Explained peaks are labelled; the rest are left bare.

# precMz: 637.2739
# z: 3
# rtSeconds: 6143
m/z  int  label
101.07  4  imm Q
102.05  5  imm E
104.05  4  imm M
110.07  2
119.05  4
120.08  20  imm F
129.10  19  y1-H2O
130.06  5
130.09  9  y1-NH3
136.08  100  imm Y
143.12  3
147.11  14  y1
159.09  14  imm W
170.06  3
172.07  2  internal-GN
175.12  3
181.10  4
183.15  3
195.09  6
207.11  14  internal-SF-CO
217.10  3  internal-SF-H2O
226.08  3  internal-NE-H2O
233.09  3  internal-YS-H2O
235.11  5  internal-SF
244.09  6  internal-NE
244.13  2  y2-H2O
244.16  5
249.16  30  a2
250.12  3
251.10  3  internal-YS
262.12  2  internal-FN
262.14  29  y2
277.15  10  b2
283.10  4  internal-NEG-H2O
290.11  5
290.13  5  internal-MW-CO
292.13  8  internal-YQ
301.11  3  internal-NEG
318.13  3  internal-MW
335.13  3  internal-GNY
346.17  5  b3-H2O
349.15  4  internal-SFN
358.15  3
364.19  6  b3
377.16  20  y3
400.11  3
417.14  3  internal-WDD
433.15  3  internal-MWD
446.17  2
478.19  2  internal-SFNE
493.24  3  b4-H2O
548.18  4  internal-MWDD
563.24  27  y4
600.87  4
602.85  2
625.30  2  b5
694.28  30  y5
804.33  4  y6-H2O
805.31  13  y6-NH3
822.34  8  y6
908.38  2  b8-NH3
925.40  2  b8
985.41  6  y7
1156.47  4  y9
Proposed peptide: IYSFNEGNYQMWDDK (confidence 0.99)
Modifications: none; Elemental formula: C86H116N20O28S; Calculated mass: 1908.7989 Da; Bonds covered: 11 of 14; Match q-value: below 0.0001; Stretches of unproven order: I1-Y2, F4-N5, G7-N8

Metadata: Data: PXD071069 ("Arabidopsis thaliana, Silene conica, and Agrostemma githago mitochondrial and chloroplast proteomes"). Percoll-gradient chloroplasts from rosette leaves; lysis with PreOmics iST buffer, S-trap trypsin digestion; nanoLC (EASY-nLC 1200, Aurora 25 cm C18, 160 min gradient) on Q Exactive HF, positive ESI, data-dependent top-12 MS/MS; label-free quantification. The sample was digested using trypsin. Peptides were fragmented with HCD and the spectra were recorded on Q Exactive HF.